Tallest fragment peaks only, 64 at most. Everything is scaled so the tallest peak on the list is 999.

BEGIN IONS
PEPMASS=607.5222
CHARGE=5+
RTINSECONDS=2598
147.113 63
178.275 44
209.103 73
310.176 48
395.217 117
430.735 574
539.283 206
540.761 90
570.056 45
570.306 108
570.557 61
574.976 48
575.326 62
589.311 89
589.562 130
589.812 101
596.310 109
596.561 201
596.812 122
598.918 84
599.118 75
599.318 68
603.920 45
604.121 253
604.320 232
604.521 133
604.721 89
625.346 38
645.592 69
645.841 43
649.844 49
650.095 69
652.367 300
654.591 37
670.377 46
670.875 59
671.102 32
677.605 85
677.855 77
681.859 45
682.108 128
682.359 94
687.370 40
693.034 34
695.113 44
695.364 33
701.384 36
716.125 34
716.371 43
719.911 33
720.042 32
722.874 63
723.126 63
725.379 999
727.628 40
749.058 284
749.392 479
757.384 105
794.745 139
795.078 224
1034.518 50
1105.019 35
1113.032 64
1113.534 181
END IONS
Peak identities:
147.11,y1 +K
310.18,y2 +Y
539.28,y4 +TQ
652.37,y5 +L
395.22,y6²⁺ +H
430.74,y7²⁺ +A
757.38,b6
725.38,b18³⁺
749.06,b19³⁺ +A
794.75,b20³⁺ +H
603.92,precursor-H2O⁵⁺
604.12,precursor-NH3⁵⁺
209.10,int(AH)
604.32,precursor-NH3⁵⁺ M+1
604.52,precursor-NH3⁵⁺ M+2
604.72,precursor-NH3⁵⁺ M+3
749.39,b19³⁺ M+1
795.08,b20³⁺ M+1
Proposed sequence: TRLEQEIATYRRLLEGEDAHLTQYK
Chance of being right: 90%
Modified residues: none
Chemical formula: C132H213N39O43
Calculated monoisotopic mass: 3032.5679 Da
Precursor mass error: +2.2 ppm
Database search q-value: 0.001

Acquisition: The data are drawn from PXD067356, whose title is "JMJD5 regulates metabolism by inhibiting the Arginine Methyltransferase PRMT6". The study covers Homo sapiens and Mus musculus. Experimental condition: genotype: JMJD5 catalytically dead mutant. Cleavage enzyme: trypsin. Mass spectrometer: Orbitrap Fusion Lumos. Fragmentation method: HCD.